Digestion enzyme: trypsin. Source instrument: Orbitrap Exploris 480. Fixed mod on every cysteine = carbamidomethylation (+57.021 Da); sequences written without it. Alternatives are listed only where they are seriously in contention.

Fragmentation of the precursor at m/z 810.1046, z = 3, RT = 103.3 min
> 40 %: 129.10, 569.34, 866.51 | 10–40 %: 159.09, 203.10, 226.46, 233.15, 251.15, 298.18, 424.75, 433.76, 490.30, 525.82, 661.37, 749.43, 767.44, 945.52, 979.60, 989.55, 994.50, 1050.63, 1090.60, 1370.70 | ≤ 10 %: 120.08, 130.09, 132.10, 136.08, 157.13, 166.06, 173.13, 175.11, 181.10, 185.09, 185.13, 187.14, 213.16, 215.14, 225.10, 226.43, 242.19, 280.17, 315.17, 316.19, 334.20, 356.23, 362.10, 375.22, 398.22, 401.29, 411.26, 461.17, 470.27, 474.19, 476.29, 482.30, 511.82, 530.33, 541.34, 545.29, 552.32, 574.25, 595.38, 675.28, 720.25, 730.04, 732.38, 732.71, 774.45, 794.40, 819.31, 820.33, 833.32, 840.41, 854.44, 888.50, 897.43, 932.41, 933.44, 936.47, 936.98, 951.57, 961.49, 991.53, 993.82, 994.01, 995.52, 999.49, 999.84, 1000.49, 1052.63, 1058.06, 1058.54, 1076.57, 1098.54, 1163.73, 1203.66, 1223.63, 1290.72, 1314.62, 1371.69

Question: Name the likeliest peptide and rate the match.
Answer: KQNVVPTVLALGSDVDMDVLTTL
Reliability: 0.99

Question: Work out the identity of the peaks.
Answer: {"y(1) +L": 132.10, "y(2) +T": 233.15, "y(3) +T": 334.20, "y(6) +DVL": 661.37, "b(4)": 470.27, "b(5) +V": 569.34, "b(7) +PT": 767.44, "b(8) +V": 866.51, "b(8) 2+": 433.76, "b(9) +L": 979.60, "b(9) 2+": 490.30, "b(10) +A": 1050.63, "b(10) 2+": 525.82, "b(11) +L": 1163.73, "b(19) 2+": 991.53, "y(2)-H2O": 215.14, "y(3)-H2O": 316.19, "b(2)-H2O 2+": 120.08, "b(5)-NH3": 552.32, "b(7)-H2O": 749.43, "b(7)-H2O 2+": 375.22, "b(8)-H2O 2+": 424.75, "a(5)": 541.34, "VPT-H2O internal": 280.17, "VPT internal": 298.18, "DMD internal": 362.10, "PTVL internal": 411.26, "DVDM internal": 461.17, "PTVLA internal": 482.30, "PTVLAL internal": 595.38}

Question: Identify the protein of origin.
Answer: Collagen alpha-2(VI) chain (COL6A2, P12110), residues 966 to 988.